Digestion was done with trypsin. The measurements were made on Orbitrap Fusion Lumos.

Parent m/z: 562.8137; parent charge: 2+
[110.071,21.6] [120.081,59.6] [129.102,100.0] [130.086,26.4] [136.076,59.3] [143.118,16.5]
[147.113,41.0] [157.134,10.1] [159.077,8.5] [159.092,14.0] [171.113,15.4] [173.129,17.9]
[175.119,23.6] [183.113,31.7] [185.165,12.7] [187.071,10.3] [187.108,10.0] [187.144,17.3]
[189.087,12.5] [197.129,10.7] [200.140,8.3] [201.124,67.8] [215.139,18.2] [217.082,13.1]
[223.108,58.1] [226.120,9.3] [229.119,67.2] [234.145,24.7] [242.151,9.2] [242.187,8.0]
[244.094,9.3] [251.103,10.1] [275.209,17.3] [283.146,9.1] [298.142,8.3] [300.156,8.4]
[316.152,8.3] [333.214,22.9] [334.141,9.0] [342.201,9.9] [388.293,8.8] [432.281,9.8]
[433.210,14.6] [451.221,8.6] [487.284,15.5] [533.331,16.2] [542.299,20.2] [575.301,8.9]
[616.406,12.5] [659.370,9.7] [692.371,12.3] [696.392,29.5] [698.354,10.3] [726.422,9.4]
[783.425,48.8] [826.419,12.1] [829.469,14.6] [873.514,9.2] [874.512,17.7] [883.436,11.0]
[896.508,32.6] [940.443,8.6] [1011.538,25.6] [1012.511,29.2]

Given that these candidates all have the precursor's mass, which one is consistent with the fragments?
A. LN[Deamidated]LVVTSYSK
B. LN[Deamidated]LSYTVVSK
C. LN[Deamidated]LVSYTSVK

B: LN[Deamidated]LSYTVVSK. b and y ions that find a matching peak: 7 for A, 11 for B and 7 for C.

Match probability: 99%
Explained peaks:
m/z 129.102: y1-H2O
m/z 130.086: y1-NH3
m/z 136.076: immonium Y
m/z 147.113: y1
m/z 201.124: a2
m/z 229.119: b2
m/z 234.145: y2
m/z 298.142: internal N[Deamidated]LS-H2O
m/z 316.152: internal N[Deamidated]LS
m/z 333.214: y3
m/z 342.201: b3
m/z 432.281: y4
m/z 451.221: internal SYTV
m/z 533.331: y5
m/z 696.392: y6
m/z 783.425: y7
m/z 896.508: y8
m/z 1011.538: y9